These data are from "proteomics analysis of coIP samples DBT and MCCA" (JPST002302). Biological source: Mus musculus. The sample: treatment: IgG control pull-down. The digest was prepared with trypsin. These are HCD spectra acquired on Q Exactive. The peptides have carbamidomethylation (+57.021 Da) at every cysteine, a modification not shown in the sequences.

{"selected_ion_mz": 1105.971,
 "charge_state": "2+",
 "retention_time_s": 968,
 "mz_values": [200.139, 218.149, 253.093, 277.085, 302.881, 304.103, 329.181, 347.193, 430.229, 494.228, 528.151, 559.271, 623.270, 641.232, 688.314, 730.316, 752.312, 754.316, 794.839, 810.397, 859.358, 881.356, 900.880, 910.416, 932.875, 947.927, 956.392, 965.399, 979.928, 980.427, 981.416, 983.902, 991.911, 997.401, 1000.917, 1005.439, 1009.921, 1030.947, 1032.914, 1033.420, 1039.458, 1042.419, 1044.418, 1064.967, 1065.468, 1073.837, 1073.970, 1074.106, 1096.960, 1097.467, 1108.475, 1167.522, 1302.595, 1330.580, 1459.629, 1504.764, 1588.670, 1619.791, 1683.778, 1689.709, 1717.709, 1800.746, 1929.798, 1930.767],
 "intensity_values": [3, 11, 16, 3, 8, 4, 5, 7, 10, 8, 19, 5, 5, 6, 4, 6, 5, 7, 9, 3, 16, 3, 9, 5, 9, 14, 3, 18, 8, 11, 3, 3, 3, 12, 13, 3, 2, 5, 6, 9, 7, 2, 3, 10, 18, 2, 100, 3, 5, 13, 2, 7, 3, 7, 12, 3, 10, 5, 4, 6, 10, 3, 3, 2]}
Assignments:
* 218.15 = y2 +AK
* 347.19 = y3 +E
* 494.23 = y4 +M(ox)
* 623.27 = y5 +E
* 752.31 = y6 +E
* 881.36 = y7 +E
* 1044.42 = y8 +Y
* 1683.78 = y13
* 979.93 = y15++ +CD
* 253.09 = b2 +HD
* 528.15 = b4 +CD
* 641.23 = b5 +L
* 754.32 = b6 +L
* 910.42 = b7 +R
* 1039.46 = b8 +E
* 1167.52 = b9 +Q
* 1330.58 = b10 +Y
* 1459.63 = b11 +E
* 730.32 = b11++
* 1588.67 = b12 +E
* 794.84 = b12++
* 1717.71 = b13 +E
* 859.36 = b13++
* 932.88 = b14++ +M(ox)
* 997.40 = b15++ +E
* 1032.91 = b16++ +A
* 200.14 = y2-H2O
* 329.18 = y3-H2O
* 430.23 = y4-CH4SO
* 559.27 = y5-CH4SO
* 688.31 = y6-CH4SO
* 1108.48 = y9-CH4SO
* 1619.79 = y13-CH4SO
* 947.93 = y15-CH4SO++
* 1800.75 = b14-CH4SO
* 1929.80 = b15-CH4SO
* 1302.60 = a10
* 1689.71 = a13
* 1073.97 = precursor-CH4SO++
* 1096.96 = precursor-H2O++
* 1097.47 = precursor-NH3++
* 277.09 = internal EM(ox)
* 980.43 = y15++ M+1
* 1033.42 = b16++ M+1
Best candidate: HDCDLLREQYEEEM(ox)EAK - confident, 99%
Modifications: oxidation on M14; Molecular formula: C90H139N25O36S2; Theoretical neutral mass: 2209.9256 Da; Matched intensity: 78%; Backbone bonds with an ion: 14 of 16; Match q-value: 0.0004; Source protein: Myosin-6 (Myh6, Q02566); Position in protein: 1340-1356; Protein's organism: Mus musculus; Order taken from the database: H1-D2, C3-D4